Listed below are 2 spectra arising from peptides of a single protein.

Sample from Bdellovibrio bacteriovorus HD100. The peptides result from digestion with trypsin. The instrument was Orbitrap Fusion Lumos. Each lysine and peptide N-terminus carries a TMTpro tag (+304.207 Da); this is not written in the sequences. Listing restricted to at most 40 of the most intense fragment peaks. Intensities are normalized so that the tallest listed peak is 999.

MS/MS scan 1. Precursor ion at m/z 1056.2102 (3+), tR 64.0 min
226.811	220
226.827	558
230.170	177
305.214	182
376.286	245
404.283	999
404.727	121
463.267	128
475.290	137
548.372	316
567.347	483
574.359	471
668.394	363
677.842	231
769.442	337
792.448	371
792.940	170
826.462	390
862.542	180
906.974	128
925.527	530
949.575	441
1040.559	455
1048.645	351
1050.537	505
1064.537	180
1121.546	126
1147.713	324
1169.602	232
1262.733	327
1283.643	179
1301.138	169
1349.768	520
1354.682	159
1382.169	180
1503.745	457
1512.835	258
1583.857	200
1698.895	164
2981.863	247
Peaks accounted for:
| m/z | ion |
|---|---|
| 548.372 | y2 +PK |
| 862.542 | y5 +GTR |
| 949.575 | y6 +S |
| 475.290 | y6(2+) |
| 1048.645 | y7 +V |
| 1147.713 | y8 +V |
| 574.359 | y8(2+) |
| 1262.733 | y9 +D |
| 1349.768 | y10 +S |
| 1512.835 | y11 +Y |
| 1583.857 | y12 +A |
| 1698.895 | y13 +D |
| 906.974 | y14(2+) +N |
| 1121.546 | y18(2+) |
| 1382.169 | y23(2+) |
| 404.283 | b1 +V |
| 567.347 | b2 +Y |
| 668.394 | b3 +T |
| 769.442 | b4 +T |
| 826.462 | b5 +G |
| 925.527 | b6 +V |
| 1040.559 | b7 +D |
| 1169.602 | b8 +E |
| 1283.643 | b9 +N |
| 1354.682 | b10 +A |
| 376.286 | a1 |
| 1050.537 | p-17(3+) |
| 305.214 | whole tag |
ID: VYTTGVDENANDAYSDVVSGTRPK
Match confidence: confident

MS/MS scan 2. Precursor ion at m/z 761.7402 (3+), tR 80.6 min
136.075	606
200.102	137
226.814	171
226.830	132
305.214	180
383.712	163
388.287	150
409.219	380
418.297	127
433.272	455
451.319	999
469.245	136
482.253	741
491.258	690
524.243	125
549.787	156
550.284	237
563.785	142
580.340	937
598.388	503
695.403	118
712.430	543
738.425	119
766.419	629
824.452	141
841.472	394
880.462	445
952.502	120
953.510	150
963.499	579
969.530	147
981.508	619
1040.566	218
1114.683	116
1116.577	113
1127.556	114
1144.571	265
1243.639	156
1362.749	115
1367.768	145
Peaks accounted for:
| m/z | ion |
|---|---|
| 451.319 | y1 +K |
| 598.388 | y2 +F |
| 712.430 | y3 +N |
| 841.472 | y4 +E |
| 969.530 | y5 +Q |
| 1040.566 | y6 +A |
| 433.272 | b1 +Q |
| 580.340 | b2 +F |
| 766.419 | b3 +W |
| 880.462 | b4 +N |
| 981.508 | b5 +T |
| 1144.571 | b6 +Y |
| 1243.639 | b7 +V |
| 695.403 | y3-17 |
| 824.452 | y4-17 |
| 952.502 | y5-17 |
| 963.499 | b5-18 |
| 1127.556 | b6-17 |
| 738.425 | a3 |
| 953.510 | a5 |
| 1116.577 | a6 |
| 200.102 | int(AQ) |
| 136.075 | imm(Y) |
| 305.214 | whole tag |
ID: QFWNTYVAQENFK
Match confidence: confident

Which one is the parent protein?
Outer membrane efflux protein (tolC, Q6MP65).

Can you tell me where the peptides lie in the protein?
QFWNTYVAQENFK (194-206), VYTTGVDENANDAYSDVVSGTRPK (332-355).

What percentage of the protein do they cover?
Residues covered: 37; residues in the protein: 494; coverage: 7%.